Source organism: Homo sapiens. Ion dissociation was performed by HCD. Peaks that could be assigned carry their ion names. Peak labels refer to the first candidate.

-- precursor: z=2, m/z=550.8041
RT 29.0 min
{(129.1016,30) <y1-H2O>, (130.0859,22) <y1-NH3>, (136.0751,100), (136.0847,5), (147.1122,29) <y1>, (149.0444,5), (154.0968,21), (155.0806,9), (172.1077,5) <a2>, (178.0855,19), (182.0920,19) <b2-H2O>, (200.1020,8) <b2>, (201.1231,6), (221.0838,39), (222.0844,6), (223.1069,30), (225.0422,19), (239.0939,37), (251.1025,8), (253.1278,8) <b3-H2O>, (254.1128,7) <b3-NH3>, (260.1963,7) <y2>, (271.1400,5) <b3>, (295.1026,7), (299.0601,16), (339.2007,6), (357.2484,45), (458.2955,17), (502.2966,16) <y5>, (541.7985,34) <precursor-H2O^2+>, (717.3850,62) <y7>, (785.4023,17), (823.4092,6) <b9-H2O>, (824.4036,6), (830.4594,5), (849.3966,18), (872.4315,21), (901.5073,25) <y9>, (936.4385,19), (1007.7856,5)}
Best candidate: QAALSQANGIK
Confidence: very high, 99%
Theoretical neutral mass: 1099.5986 Da
Backbone bonds with an ion: 6 of 10
Neutral mass: 1099.594 Da
Residues whose order the peaks leave open: Q1-A2, S5-Q6, A7-G9